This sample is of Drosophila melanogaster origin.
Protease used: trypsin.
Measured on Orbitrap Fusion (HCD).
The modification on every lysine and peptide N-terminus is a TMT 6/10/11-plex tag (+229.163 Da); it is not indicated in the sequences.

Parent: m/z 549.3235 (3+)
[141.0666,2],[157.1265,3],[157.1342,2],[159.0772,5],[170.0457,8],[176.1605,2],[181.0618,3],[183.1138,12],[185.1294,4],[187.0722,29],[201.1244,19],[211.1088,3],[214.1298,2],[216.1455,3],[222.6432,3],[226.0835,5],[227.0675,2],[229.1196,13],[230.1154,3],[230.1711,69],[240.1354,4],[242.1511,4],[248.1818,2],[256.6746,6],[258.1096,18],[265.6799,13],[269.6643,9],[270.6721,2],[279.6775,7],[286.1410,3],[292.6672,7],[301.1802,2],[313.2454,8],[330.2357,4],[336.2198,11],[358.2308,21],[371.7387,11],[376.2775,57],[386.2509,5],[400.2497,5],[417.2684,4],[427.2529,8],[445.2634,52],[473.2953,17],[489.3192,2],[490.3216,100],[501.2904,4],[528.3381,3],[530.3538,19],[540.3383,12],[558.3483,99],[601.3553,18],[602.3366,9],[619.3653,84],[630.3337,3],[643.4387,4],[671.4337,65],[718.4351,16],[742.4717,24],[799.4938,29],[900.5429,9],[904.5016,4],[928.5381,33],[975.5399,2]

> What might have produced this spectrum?
QSIIAGEVENK
How sure: 99%
Other possibilities: -

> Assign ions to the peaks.
376.2775 -> y1; 490.3216 -> y2; 619.3653 -> y3; 718.4351 -> y4; 904.5016 -> y6; 975.5399 -> y7; 601.3553 -> y9^2+; 358.2308 -> b1; 445.2634 -> b2; 558.3483 -> b3; 671.4337 -> b4; 742.4717 -> b5; 799.4938 -> b6; 928.5381 -> b7; 473.2953 -> y2-17; 602.3366 -> y3-17; 301.1802 -> y3-18^2+; 427.2529 -> b2-18; 540.3383 -> b3-18; 330.2357 -> a1; 417.2684 -> a2; 530.3538 -> a3; 643.4387 -> a4; 900.5429 -> a7; 157.1342 -> int(IA-28); 159.0772 -> int(GE-28); 183.1138 -> int(SI-18); 185.1294 -> int(IA); 187.0722 -> int(GE); 201.1244 -> int(SI); 211.1088 -> int(EV-18); 229.1196 -> int(EV); 242.1511 -> int(IAG); 258.1096 -> int(AGE); 286.1410 -> int(GEV); 230.1711 -> cleaved tag

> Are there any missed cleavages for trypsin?
The peptide contains none.